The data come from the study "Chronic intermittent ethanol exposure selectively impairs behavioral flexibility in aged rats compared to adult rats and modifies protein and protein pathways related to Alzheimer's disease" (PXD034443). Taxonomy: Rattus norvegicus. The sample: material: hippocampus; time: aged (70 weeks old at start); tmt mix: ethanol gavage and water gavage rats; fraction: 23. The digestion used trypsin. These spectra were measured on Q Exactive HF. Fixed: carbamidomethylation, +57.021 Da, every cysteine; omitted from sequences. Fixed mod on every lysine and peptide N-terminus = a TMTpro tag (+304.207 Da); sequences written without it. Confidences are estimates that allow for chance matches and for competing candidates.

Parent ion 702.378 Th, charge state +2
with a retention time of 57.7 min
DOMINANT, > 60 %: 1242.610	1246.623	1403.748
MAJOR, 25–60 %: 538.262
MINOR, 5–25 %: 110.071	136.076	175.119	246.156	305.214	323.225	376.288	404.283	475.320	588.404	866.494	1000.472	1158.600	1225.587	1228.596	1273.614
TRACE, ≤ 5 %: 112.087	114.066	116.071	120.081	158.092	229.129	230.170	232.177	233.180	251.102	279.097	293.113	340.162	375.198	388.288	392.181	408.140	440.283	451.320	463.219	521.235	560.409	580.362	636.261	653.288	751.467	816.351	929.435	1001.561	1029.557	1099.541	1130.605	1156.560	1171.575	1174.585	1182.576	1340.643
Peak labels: 112.09: imm R-NH3, 136.08: imm Y, 158.09: y1-NH3, 175.12: y1, 229.13: y2-NH3, 246.16: y2, 305.21: cleaved tag, 375.20: y3, 376.29: a1, 392.18: int. LYD, 404.28: b1, 408.14: int. DYE, 463.22: int. ALYD, 475.32: b2, 521.24: y4-NH3, 538.26: y4, 560.41: a3, 588.40: b3, 636.26: y5-NH3, 653.29: y5, 751.47: b4, 816.35: y6, 866.49: b5, 929.44: y7, 1000.47: y8, 1001.56: a6, 1029.56: b6, 1130.61: a7, 1158.60: b7, 1403.75: prec
Match: VALYDYEAR 0.99
Chemical formula: C58[13C]7H99N13[15N]2O19
Monoisotopic mass: 1402.7417 Da
Bonds covered: 8 of 8